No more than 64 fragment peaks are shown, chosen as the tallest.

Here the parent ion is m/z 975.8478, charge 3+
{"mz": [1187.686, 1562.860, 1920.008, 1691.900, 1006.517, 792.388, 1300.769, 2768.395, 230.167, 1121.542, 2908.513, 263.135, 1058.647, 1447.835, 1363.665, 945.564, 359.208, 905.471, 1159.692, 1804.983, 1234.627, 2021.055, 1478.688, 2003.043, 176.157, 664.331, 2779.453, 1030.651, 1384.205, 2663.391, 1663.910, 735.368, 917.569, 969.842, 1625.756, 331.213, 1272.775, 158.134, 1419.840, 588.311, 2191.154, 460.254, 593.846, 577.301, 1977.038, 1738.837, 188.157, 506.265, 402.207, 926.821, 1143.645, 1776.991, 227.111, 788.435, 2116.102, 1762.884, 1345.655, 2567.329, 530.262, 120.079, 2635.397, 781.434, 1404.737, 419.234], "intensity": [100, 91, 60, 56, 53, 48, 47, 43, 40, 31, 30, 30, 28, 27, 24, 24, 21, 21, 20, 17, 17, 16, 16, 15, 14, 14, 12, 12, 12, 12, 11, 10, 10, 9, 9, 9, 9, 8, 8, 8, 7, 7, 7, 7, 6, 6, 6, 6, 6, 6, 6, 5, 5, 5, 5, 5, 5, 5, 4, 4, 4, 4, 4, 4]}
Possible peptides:
  [+229.1629]-ETQK[+229.1629]LELFDELDTLGASASRPF [90%]
Precursor error: -11.0 ppm
Intensity explained: 84%
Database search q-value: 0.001
Protein match: Uncharacterized protein (NEMVEDRAFT_v1g222660, A7T5M4)
Taxon: Nematostella vectensis
Neutral mass: 2924.522 Da
Peptide ends: one end was not made by the enzyme
Order taken from the database: P21-F22
Assignments: 263.14 is y2+ | 419.23 is y3+ | 506.27 is y4+ | 577.30 is y5+ | 664.33 is y6+ | 735.37 is y7+ | 792.39 is y8+ | 905.47 is y9+ | 1006.52 is y10+ | 1121.54 is y11+ | 1234.63 is y12+ | 1363.67 is y13+ | 1478.69 is y14+ | 1625.76 is y15+ | 1738.84 is y16+ | 2567.33 is y21+ | 359.21 is b1+ | 460.25 is b2+ | 588.31 is b3+ | 945.56 is b4+ | 1058.65 is b5+ | 1187.69 is b6+ | 1300.77 is b7+ | 1447.84 is b8+ | 1562.86 is b9+ | 1691.90 is b10+ | 1804.98 is b11+ | 1920.01 is b12+ | 2021.06 is b13+ | 2191.15 is b15+ | 2663.39 is b20+ | 402.21 is y3-NH3+ | 1345.66 is y13-H2O+ | 2003.04 is b13-H2O+ | 331.21 is a1+ | 917.57 is a4+ | 1030.65 is a5+ | 1159.69 is a6+ | 1272.78 is a7+ | 1419.84 is a8+ | 1663.91 is a10+ | 1776.99 is a11+ | 2635.40 is a20+ | 969.84 is prec-H2O+++ | 120.08 is imm(F) | 230.17 is intact tag

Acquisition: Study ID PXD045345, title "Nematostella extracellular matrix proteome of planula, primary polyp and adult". Species of origin: Nematostella vectensis. Proteolytic enzyme: trypsin. Data acquired on Q Exactive.